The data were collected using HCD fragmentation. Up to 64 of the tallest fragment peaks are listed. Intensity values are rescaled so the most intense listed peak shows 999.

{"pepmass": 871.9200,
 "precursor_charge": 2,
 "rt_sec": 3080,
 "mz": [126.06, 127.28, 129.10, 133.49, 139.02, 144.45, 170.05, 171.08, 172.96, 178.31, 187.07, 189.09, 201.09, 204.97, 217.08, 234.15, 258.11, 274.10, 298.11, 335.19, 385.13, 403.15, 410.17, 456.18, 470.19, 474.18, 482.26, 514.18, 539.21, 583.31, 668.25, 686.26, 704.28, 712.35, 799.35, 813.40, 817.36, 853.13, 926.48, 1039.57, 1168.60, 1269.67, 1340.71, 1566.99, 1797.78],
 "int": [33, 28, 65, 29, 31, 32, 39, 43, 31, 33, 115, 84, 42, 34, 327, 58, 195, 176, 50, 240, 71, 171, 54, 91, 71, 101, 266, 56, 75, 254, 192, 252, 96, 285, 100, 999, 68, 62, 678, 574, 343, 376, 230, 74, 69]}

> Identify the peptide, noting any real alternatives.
{"SEGEATELITETFTSK": 0.99}

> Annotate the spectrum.
- 234.15: y(2) +SK
- 335.19: y(3) +T
- 482.26: y(4) +F
- 583.31: y(5) +T
- 712.35: y(6) +E
- 813.40: y(7) +T
- 926.48: y(8) +I
- 1039.57: y(9) +L
- 1168.60: y(10) +E
- 1269.67: y(11) +T
- 1340.71: y(12) +A
- 217.08: b(2) +SE
- 274.10: b(3) +G
- 403.15: b(4) +E
- 474.18: b(5) +A
- 704.28: b(7) +TE
- 817.36: b(8) +L
- 129.10: y(1)-H2O
- 385.13: b(4)-H2O
- 456.18: b(5)-H2O
- 686.26: b(7)-H2O
- 799.35: b(8)-H2O
- 189.09: a(2)
- 187.07: int. EG
- 201.09: int. EA
- 258.11: int. GEA

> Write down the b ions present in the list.
b2, b3, b4, b5, b7 and b8.